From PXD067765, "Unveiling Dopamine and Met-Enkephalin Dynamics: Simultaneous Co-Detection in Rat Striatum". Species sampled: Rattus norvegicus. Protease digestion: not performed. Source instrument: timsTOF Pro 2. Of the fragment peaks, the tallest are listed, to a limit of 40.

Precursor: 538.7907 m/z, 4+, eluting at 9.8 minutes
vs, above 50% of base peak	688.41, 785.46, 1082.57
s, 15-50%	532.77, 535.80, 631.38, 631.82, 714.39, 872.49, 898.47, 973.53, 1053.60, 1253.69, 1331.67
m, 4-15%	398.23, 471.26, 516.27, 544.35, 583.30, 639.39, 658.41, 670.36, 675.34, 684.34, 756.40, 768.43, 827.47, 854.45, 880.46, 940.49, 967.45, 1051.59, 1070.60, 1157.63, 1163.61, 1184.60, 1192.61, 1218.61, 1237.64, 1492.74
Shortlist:
1. TPRSGKSPSPSPTSPGSLRKQ: 99%
Chemical formula: C90H154N30O31; Theoretical neutral mass: 2151.1396 Da; Mass error: -2.8 ppm; Share of listed intensity explained: 69%; Backbone bonds with an ion: 11 of 20; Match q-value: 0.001; Protein: Serine/threonine-protein kinase DCLK1 (Dclk1, O08875); Location: 17-37; Taxon: Rattus norvegicus; Measured neutral mass: 2151.134 Da; Residues whose order the peaks leave open: T1-G5, K6-S7, P8-S9, L18-Q21
Annotation:
- b(11)-H2O^2, 532.77
- y(10)^2, 535.80
- y(4), 544.35
- y(5), 631.38
- b(13)-H2O^2, 631.82
- int(PGSLRK), 639.39
- b(14)-H2O^2, 675.34
- b(14)^2, 684.34
- y(6), 688.41
- b(7), 714.39
- y(7)-NH3, 768.43
- y(7), 785.46
- y(16)^2, 827.47
- y(8), 872.49
- b(9)-H2O, 880.46
- b(9), 898.47
- y(9), 973.53
- y(10), 1070.60
- b(11), 1082.57
- y(11), 1157.63
- y(12)-NH3, 1237.64